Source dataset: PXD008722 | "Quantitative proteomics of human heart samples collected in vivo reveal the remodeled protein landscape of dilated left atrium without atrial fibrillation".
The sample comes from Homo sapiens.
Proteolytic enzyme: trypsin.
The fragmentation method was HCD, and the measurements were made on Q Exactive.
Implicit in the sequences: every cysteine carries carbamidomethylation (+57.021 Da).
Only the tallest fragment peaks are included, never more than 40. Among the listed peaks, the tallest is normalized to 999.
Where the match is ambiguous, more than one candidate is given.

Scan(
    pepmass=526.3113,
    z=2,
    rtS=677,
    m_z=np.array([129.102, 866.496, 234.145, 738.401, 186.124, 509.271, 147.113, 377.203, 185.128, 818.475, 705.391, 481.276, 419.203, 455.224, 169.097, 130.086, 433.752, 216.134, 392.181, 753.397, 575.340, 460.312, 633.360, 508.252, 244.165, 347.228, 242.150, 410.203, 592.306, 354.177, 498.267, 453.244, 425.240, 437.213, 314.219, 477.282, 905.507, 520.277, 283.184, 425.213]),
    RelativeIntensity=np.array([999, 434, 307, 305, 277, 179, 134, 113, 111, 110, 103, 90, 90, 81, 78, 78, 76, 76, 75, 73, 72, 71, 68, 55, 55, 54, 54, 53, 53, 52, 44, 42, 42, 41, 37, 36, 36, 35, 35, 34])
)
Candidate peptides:
1) GKKYDIISK | confident
Modifications: none
Molecular formula: C48H82N12O14
Precursor error: +0.7 ppm
Cleavages seen: 7 of 8
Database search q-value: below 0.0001
Order taken from the database: G1-K2
Marked peaks: 147.11 = y1, 234.15 = y2, 347.23 = y3, 460.31 = y4, 575.34 = y5, 738.40 = y6, 866.50 = y7, 433.75 = y7++, 186.12 = b2, 314.22 = b3, 477.28 = b4, 592.31 = b5, 705.39 = b6, 818.48 = b7, 905.51 = b8, 129.10 = y1-H2O, 130.09 = y1-NH3, 216.13 = y2-H2O, 425.24 = y7-NH3++, 169.10 = b2-NH3, 392.18 = YDI internal, 520.28 = KYDI internal